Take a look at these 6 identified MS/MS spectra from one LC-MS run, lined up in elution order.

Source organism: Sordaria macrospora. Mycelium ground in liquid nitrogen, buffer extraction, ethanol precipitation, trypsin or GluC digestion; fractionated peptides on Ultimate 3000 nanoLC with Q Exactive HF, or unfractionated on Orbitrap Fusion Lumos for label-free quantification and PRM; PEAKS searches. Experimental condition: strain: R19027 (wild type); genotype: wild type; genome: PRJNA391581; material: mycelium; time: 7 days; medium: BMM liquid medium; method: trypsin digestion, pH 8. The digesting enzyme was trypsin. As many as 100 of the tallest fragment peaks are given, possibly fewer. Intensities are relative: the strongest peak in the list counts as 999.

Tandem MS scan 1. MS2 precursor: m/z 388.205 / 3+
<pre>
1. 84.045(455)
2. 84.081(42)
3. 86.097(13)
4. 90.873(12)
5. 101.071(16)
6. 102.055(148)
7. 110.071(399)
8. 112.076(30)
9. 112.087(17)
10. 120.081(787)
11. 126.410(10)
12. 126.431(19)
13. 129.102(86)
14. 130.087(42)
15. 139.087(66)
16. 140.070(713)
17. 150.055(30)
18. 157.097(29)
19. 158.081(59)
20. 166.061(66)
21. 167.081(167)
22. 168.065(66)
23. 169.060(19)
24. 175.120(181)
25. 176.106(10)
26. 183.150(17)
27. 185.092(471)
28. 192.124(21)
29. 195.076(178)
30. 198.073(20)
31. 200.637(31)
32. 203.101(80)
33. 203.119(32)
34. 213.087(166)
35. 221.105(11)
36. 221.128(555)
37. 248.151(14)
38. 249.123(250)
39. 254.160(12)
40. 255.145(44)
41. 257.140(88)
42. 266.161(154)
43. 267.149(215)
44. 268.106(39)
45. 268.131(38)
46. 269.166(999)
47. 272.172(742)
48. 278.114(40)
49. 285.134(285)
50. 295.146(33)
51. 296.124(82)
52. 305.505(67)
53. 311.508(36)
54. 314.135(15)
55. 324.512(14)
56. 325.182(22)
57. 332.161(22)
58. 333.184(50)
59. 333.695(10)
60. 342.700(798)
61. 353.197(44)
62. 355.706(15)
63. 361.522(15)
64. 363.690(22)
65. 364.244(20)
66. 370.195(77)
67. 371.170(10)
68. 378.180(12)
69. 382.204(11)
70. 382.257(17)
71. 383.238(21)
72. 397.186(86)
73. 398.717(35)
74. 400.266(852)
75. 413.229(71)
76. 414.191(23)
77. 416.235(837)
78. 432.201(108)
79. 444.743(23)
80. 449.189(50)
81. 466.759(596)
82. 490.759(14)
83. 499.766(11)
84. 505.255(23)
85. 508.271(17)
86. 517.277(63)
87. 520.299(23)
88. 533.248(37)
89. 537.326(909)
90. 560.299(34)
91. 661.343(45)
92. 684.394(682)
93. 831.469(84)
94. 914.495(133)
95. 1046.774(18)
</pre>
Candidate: ETTFFHKPR, 99%
Mods: none | Intensity explained: 78% | Residues whose order the peaks leave open: none
Fragment ions: [(175.12, "y1"), (272.17, "y2"), (400.27, "y3"), (200.64, "y3++"), (537.33, "y4"), (269.17, "y4++"), (684.39, "y5"), (342.70, "y5++"), (831.47, "y6"), (416.24, "y6++"), (466.76, "y7++"), (311.51, "y7+++"), (517.28, "y8++"), (254.16, "y2-H2O"), (255.15, "y2-NH3"), (382.26, "y3-H2O"), (383.24, "y3-NH3"), (192.12, "y3-NH3++"), (520.30, "y4-NH3"), (914.50, "y7-H2O"), (213.09, "b2-H2O"), (314.14, "b3-H2O"), (102.06, "a1"), (203.10, "a2"), (382.20, "prec-H2O+++"), (221.13, "int. TF-CO"), (249.12, "int. TF"), (257.14, "int. FH-CO"), (266.16, "int. HK"), (267.15, "int. FF-CO"), (285.13, "int. FH"), (295.15, "int. FF"), (413.23, "int. FHK"), (432.20, "int. FFH"), (533.25, "int. TFFH"), (560.30, "int. FFHK"), (84.05, "imm. E-H2O"), (84.08, "imm. K-NH3"), (110.07, "imm. H"), (112.09, "imm. R-NH3"), (120.08, "imm. F")]

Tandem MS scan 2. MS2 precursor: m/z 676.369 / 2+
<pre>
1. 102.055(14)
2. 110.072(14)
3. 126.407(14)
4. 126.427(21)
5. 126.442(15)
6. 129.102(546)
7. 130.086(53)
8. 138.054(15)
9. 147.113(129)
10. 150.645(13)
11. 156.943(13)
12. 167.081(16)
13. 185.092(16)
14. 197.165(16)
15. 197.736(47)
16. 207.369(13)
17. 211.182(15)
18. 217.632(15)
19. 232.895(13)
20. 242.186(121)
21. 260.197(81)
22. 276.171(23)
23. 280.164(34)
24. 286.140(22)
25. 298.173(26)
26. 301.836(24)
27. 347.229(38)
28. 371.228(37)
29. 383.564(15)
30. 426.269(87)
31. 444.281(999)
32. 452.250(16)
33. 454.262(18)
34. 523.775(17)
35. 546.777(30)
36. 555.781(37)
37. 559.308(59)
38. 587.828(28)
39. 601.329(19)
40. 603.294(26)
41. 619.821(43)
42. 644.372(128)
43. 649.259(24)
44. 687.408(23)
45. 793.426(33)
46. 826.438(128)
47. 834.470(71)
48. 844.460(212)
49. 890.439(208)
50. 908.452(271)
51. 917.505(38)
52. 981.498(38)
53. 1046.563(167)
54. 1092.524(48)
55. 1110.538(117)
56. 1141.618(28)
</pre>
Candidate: LKEM[Oxidation]FKDPSLK, 99%
Mods: oxidation on M4 | Intensity explained: 83% | Residues whose order the peaks leave open: none
Fragment ions: [(147.11, "y1"), (260.20, "y2"), (347.23, "y3"), (444.28, "y4"), (559.31, "y5"), (687.41, "y6"), (834.47, "y7"), (981.50, "y8"), (1110.54, "y9"), (555.78, "y9++"), (619.82, "y10++"), (242.19, "b2"), (371.23, "b3"), (793.43, "b6"), (908.45, "b7"), (1092.52, "b9"), (546.78, "b9++"), (129.10, "y1-H2O"), (130.09, "y1-NH3"), (426.27, "y4-H2O"), (917.51, "y8-CH4SO"), (523.78, "y9-CH4SO++"), (587.83, "y10-CH4SO++"), (454.26, "b4-CH4SO"), (844.46, "b7-CH4SO"), (890.44, "b7-H2O"), (1141.62, "b10-CH4SO"), (644.37, "prec-CH4SO++"), (167.08, "int. PS-H2O"), (185.09, "int. PS"), (276.17, "int. FK"), (102.06, "imm. E")]

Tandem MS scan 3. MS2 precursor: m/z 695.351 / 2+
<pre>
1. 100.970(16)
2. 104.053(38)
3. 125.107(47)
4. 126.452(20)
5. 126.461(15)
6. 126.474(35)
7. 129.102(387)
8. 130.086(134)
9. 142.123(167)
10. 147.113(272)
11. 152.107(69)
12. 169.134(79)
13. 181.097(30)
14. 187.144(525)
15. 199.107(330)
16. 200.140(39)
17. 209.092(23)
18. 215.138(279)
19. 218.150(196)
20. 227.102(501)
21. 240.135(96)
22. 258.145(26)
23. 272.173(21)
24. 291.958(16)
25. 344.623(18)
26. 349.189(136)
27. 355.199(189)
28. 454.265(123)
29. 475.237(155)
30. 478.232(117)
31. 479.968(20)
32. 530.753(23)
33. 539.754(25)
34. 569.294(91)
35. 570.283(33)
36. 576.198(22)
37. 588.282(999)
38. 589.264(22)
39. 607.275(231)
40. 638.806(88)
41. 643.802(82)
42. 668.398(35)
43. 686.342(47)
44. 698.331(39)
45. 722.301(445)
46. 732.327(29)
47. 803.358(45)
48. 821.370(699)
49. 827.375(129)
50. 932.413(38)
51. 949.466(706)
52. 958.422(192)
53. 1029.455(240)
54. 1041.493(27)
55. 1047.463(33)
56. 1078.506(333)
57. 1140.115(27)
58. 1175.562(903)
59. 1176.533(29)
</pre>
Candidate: LTPEKVDEEMAK, 99%
Mods: none | Intensity explained: 86% | Residues whose order the peaks leave open: none
Fragment ions: [(147.11, "y1"), (218.15, "y2"), (349.19, "y3"), (478.23, "y4"), (607.28, "y5"), (722.30, "y6"), (821.37, "y7"), (949.47, "y8"), (475.24, "y8++"), (1078.51, "y9"), (539.75, "y9++"), (1175.56, "y10"), (588.28, "y10++"), (638.81, "y11++"), (215.14, "b2"), (668.40, "b6"), (129.10, "y1-H2O"), (130.09, "y1-NH3"), (200.14, "y2-H2O"), (589.26, "y5-H2O"), (803.36, "y7-H2O"), (530.75, "y9-H2O++"), (187.14, "a2"), (686.34, "prec-H2O++"), (181.10, "int. TP-H2O"), (199.11, "int. TP"), (209.09, "int. PE-H2O"), (227.10, "int. PE"), (240.14, "int. EK-H2O"), (258.15, "int. EK"), (355.20, "int. PEK"), (454.27, "int. PEKV"), (569.29, "int. PEKVD"), (698.33, "int. PEKVDE"), (104.05, "imm. M")]

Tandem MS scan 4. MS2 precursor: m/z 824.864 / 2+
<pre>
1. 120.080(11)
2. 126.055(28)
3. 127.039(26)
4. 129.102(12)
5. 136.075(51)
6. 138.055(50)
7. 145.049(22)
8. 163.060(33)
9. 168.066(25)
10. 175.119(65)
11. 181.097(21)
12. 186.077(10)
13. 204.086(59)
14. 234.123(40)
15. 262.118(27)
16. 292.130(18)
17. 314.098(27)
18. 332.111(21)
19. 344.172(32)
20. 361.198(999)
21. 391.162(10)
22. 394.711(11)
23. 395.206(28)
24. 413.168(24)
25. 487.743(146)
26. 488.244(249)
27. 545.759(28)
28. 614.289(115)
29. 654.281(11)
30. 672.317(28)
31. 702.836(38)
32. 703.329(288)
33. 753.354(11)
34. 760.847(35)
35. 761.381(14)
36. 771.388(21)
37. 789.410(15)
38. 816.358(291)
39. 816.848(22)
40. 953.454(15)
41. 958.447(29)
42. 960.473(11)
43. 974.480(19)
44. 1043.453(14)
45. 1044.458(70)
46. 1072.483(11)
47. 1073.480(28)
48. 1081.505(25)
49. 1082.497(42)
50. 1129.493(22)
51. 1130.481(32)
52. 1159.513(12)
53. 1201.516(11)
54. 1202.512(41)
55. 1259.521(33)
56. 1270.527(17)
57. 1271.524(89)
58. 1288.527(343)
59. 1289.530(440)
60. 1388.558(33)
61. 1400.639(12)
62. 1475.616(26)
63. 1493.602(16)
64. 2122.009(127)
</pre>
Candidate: EDSVEDGEVGRDWR, 90%
Mods: none | Intensity explained: 49% | Residues whose order the peaks leave open: E1-S3, V4-D6, G7-D12
Fragment ions: [(175.12, "y1"), (361.20, "y2"), (974.48, "y8"), (487.74, "y8++"), (332.11, "b3"), (1288.53, "b12"), (344.17, "y2-NH3"), (672.32, "y5-NH3"), (771.39, "y6-NH3"), (1072.48, "y9-NH3"), (1201.52, "y10-NH3"), (314.10, "b3-H2O"), (413.17, "b4-H2O"), (1270.53, "b12-H2O"), (1289.53, "b12 isotope")]

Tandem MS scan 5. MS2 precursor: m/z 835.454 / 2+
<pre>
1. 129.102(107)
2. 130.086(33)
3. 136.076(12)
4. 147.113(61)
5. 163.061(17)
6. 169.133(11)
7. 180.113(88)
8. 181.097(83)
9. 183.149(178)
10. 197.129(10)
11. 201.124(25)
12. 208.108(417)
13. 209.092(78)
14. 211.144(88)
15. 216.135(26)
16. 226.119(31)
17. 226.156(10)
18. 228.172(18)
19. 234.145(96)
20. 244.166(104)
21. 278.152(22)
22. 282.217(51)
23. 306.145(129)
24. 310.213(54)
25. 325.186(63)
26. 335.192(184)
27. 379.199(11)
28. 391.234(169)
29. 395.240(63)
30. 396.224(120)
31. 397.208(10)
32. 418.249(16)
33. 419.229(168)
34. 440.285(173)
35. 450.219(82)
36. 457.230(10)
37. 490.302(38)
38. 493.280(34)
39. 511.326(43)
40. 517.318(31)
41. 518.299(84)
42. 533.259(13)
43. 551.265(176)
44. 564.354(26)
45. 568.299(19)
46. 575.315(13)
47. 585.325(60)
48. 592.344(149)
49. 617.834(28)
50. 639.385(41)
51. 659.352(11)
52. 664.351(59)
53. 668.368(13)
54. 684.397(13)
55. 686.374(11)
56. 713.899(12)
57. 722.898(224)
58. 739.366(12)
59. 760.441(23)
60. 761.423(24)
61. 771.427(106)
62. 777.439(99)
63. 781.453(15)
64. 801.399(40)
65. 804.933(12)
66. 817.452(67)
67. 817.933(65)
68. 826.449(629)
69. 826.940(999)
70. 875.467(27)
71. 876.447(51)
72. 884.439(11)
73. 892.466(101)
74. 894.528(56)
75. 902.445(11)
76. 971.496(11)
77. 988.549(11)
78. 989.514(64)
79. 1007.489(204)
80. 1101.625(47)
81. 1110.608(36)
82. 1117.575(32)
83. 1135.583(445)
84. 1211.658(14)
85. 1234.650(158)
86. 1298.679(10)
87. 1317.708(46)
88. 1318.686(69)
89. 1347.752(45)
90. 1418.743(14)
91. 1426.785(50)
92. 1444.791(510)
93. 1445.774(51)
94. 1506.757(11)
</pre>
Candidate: QPPLVKDDLITDTSK, 99%
Mods: none | Intensity explained: 76% | Residues whose order the peaks leave open: none
Fragment ions: [(147.11, "y1"), (234.15, "y2"), (335.19, "y3"), (450.22, "y4"), (551.27, "y5"), (664.35, "y6"), (777.44, "y7"), (892.47, "y8"), (1007.49, "y9"), (1135.58, "y10"), (568.30, "y10++"), (1234.65, "y11"), (617.83, "y11++"), (1347.75, "y12"), (1444.79, "y13"), (722.90, "y13++"), (771.43, "y14++"), (226.12, "b2"), (668.37, "b12++"), (129.10, "y1-H2O"), (130.09, "y1-NH3"), (216.14, "y2-H2O"), (533.26, "y5-H2O"), (1117.58, "y10-H2O"), (1426.79, "y13-H2O"), (713.90, "y13-H2O++"), (208.11, "b2-H2O"), (209.09, "b2-NH3"), (306.15, "b3-NH3"), (418.25, "b4-H2O"), (419.23, "b4-NH3"), (517.32, "b5-H2O"), (518.30, "b5-NH3"), (760.44, "b7-H2O"), (761.42, "b7-NH3"), (875.47, "b8-H2O"), (876.45, "b8-NH3"), (988.55, "b9-H2O"), (1101.63, "b10-H2O"), (1317.71, "b12-H2O"), (1318.69, "b12-NH3"), (659.35, "b12-H2O++"), (1418.74, "b13-H2O"), (1506.76, "b14-NH3"), (826.45, "prec-H2O++"), (826.94, "prec-NH3++"), (183.15, "int. PL-CO"), (211.14, "int. PL"), (228.17, "int. VK"), (310.21, "int. PLV"), (457.23, "int. DDLI")]

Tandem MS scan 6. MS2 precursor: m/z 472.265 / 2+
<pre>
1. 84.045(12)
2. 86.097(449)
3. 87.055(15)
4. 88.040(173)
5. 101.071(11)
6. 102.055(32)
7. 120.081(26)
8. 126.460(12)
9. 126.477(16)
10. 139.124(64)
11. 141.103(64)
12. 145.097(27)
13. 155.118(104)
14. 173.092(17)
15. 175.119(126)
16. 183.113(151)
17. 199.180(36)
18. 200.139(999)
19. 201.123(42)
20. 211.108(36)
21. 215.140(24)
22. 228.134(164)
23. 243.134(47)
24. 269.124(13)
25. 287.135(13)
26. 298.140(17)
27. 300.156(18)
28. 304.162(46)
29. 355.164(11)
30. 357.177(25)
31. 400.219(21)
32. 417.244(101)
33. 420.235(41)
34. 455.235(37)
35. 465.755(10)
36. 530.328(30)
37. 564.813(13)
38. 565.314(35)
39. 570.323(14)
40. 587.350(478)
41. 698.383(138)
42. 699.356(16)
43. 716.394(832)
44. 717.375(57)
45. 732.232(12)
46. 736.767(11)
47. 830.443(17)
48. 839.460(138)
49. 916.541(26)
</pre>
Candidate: NIEGLLER, 99%
Mods: none | Intensity explained: 75% | Residues whose order the peaks leave open: N1-I2
Fragment ions: [(175.12, "y1"), (304.16, "y2"), (417.24, "y3"), (530.33, "y4"), (587.35, "y5"), (716.39, "y6"), (228.13, "b2"), (357.18, "b3"), (287.14, "y2-NH3"), (400.22, "y3-NH3"), (570.32, "y5-NH3"), (698.38, "y6-H2O"), (211.11, "b2-NH3"), (87.06, "a1"), (200.14, "a2"), (215.14, "int. IE-CO"), (243.13, "int. IE"), (300.16, "int. IEG"), (84.05, "imm. E-H2O"), (86.10, "imm. L/I"), (102.06, "imm. E")]